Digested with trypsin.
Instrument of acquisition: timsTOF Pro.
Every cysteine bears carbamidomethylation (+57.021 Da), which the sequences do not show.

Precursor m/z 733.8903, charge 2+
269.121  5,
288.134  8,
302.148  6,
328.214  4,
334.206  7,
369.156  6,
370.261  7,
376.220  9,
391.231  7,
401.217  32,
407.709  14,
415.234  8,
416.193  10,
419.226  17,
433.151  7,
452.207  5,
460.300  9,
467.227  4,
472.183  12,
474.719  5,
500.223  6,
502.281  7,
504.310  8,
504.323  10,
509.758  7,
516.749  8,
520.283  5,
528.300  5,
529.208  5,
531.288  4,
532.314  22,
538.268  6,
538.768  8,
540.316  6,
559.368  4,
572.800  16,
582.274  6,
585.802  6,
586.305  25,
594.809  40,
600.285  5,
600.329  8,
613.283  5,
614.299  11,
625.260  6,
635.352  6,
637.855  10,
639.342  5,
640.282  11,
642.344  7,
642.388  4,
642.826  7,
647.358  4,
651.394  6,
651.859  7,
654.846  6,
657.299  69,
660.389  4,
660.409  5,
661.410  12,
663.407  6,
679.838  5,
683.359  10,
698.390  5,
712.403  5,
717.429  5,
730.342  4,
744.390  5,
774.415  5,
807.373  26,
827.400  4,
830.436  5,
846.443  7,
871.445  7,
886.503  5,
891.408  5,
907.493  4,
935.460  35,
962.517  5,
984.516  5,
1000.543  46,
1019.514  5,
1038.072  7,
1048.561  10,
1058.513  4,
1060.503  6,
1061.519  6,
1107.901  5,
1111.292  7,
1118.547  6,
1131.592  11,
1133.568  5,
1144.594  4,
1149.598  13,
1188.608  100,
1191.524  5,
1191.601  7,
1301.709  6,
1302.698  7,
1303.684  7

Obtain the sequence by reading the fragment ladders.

The precursor appears at m/z 733.8903 with charge 2+; its neutral mass is 1465.766 Da.

y ions in order from the C-terminus, measured from water plus a proton (19.018):
y 467.227: +448.209 = a gap (residues unknown)
y 807.373: +340.146 = a gap (residues unknown)
y 935.460: +128.087 = K
y 1048.561: +113.101 = L/I
y 1149.598: +101.037 = T
What is left from the last y ion to MH+: 317.18 = a gap (residues unknown)

b ladder (N-terminus first), start = proton (1.007):
b 419.226: +418.219 = a gap (residues unknown)
b 532.314: +113.088 = L/I
b 660.409: +128.095 = K
b 886.503: +226.094 = a gap, perhaps E + P
b 1000.543: +114.040 = N
b 1131.592: +131.049 = M
b 1188.608: +57.016 = G
b 1301.709: +113.101 = L/I
Delta (MH+ - H2O - last b): 147.05 = F

Reading, N- to C-terminus: <gap 317.18>TLK<gap 226.094>NMGLF (unresolved stretches are given as masses). L stands for leucine or isoleucine, which have the same mass.

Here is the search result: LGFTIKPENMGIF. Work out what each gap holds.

317.18: LGF, 317.174 by calculation
226.094: PE, 226.095 by calculation
The peptide's calculated mass is 1465.764 Da.

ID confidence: high
Peak annotations: 401.217 is b4-18, 419.226 is b4, 467.227 is y4, 472.183 is internal PENM, 529.208 is internal PENMG, 532.314 is b5, 585.802 is b11-18^2+, 586.305 is b11-17^2+, 594.809 is b11^2+, 642.344 is b12-18^2+, 642.388 is b6-18, 642.826 is b12-17^2+, 660.409 is b6, 807.373 is y7, 886.503 is b8, 935.460 is y8, 1000.543 is b9, 1048.561 is y9, 1131.592 is b10, 1149.598 is y10, 1188.608 is b11, 1301.709 is b12